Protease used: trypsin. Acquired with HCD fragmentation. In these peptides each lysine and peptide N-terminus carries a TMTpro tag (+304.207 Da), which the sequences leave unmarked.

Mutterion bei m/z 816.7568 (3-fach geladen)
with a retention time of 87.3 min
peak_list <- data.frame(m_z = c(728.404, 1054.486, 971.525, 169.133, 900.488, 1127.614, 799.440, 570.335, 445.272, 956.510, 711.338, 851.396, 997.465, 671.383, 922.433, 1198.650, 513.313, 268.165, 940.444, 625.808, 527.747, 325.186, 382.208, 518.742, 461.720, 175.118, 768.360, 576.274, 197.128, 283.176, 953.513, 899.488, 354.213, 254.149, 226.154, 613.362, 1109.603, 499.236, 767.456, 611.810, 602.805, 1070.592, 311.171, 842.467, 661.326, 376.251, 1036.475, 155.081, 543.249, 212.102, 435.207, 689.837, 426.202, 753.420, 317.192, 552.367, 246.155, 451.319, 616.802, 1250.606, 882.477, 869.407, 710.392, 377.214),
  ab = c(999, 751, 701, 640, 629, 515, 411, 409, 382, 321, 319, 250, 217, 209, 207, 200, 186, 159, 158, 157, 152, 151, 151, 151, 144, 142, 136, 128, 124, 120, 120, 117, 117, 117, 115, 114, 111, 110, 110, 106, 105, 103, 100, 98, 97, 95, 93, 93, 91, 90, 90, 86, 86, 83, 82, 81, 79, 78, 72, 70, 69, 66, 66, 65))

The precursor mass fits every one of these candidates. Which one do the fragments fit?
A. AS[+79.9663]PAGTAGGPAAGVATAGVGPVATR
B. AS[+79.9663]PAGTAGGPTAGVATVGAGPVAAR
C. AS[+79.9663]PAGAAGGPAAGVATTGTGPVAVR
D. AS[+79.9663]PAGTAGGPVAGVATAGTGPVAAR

Answer: D (AS[+79.9663]PAGTAGGPVAGVATAGTGPVAAR). Matched b and y ions stand at 10 for A, 14 for B, 6 for C and 23 for D.

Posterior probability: 0.99
Ion assignments: 175.12: y(1) +R, 246.16: y(2) +A, 317.19: y(3) +A, 513.31: y(5) +PV, 570.34: y(6) +G, 671.38: y(7) +T, 728.40: y(8) +G, 799.44: y(9) +A, 900.49: y(10) +T, 971.53: y(11) +A, 1070.59: y(12) +V, 1127.61: y(13) +G, 1198.65: y(14) +A, 953.51: y(23)²⁺, 376.25: b(1) +A, 543.25: b(2) +S[+79.9663], 711.34: b(4) +PA, 768.36: b(5) +G, 869.41: b(6) +T, 940.44: b(7) +A, 997.47: b(8) +G, 1054.49: b(9) +G, 1250.61: b(11) +PV, 710.39: y(8)-H2O, 882.48: y(10)-H2O, 1109.60: y(13)-H2O, 445.27: b(2)-H3PO4, 613.36: b(4)-H3PO4, 851.40: b(6)-H2O, 842.47: b(7)-H3PO4, 922.43: b(7)-H2O, 899.49: b(8)-H3PO4, 956.51: b(9)-H3PO4, 1036.48: b(9)-H2O, 155.08: internal GP, 169.13: internal PV-CO, 197.13: internal PV, 212.10: internal GGP, 254.15: internal GPV, 268.17: internal PVA, 311.17: internal GGPV, 325.19: internal GPVA